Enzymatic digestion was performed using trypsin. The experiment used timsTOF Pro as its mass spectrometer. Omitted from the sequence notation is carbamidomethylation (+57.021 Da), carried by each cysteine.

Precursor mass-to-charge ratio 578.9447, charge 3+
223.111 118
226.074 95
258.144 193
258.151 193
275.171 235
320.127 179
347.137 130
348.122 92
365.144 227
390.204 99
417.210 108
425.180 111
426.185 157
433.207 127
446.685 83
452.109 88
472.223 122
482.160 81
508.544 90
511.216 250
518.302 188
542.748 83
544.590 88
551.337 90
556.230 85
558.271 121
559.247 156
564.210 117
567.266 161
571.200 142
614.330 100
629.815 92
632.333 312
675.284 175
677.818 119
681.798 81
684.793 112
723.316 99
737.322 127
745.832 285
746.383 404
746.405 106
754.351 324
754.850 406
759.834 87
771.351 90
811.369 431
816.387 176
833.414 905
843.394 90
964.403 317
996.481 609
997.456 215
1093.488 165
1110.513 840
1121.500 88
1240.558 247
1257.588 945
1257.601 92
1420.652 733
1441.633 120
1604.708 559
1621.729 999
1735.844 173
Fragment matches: y2 = 275.171, y3 = 390.204, y4 = 518.302, y5 = 632.333, y6 = 746.383, y7 = 833.414, y7²⁺ = 417.210, y8 = 996.481, y9 = 1110.513, y10 = 1257.588, y11 = 1420.652, y12²⁺ = 754.351, y13 = 1621.729, y13²⁺ = 811.369, y2-NH3 = 258.144, y5-H2O = 614.330, y7-NH3 = 816.387, y9-NH3 = 1093.488, y10-NH3 = 1240.558, y12-NH3²⁺ = 745.832, y13-NH3 = 1604.708, int NSY-H2O = 347.137, int NSY = 365.144, int YFN = 425.180, y12²⁺ iso1 = 754.850
Candidates:
  INSYFNYSNNKDQK | 99%
Mods: none
Elemental formula: C76H111N21O26
Monoisotopic mass: 1733.8009 Da
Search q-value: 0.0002
Protein: Rhoptry neck protein 4 (PBANKA_0932000, A0A509AKE3)
Neutral mass: 1733.812 Da
Residues the ladder does not order: Q13-K14